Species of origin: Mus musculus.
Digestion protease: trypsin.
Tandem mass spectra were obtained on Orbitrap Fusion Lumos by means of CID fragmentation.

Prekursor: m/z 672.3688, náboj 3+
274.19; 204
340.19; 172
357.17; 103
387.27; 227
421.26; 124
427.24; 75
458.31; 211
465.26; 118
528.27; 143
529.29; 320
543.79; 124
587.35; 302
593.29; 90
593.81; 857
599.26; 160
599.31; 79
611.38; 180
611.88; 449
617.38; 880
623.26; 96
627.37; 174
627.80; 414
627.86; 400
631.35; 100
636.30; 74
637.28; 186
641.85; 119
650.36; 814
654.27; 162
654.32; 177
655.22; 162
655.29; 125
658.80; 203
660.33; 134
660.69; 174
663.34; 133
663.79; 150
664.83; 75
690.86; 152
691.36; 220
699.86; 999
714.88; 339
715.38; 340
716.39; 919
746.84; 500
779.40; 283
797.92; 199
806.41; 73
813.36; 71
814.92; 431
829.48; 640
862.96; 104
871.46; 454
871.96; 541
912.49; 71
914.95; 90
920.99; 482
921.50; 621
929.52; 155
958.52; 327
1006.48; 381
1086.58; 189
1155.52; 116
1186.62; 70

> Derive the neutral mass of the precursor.
Computed: 2014.085 Da. Method: (m/z − 1.00728) × 3.

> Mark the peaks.
y2: 274.19
y3: 387.27
y4: 458.31
y5: 587.35
y6: 716.39
y7: 829.48
y8: 958.52
y9: 1086.58
y9++: 543.79
y12++: 699.86
y14++: 797.92
b4: 421.26
b6: 617.38
b9: 929.52
b9++: 465.26
b10++: 529.29
b11: 1186.62
b11++: 593.81
b12++: 650.36
b13++: 714.88
b14++: 779.40
b15++: 814.92
b16++: 871.46
b17++: 920.99
y10-NH3++: 599.31
y12-H2O++: 690.86
y12-NH3++: 691.36
b9-NH3: 912.49
b12-NH3++: 641.85
b15-NH3++: 806.41
b13++ M+1: 715.38
b16++ M+1: 871.96
b17++ M+1: 921.50

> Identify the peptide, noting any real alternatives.
IAHVPVPSQQEIEEALVR (firm, 99%)

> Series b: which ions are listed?
b4, b6, b9, b10, b11, b12, b13, b14, b15, b16 and b17.

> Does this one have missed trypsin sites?
It has none.

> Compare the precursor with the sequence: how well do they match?
The theoretical value, m/z 672.3689, yields a relative error of -0.1 ppm.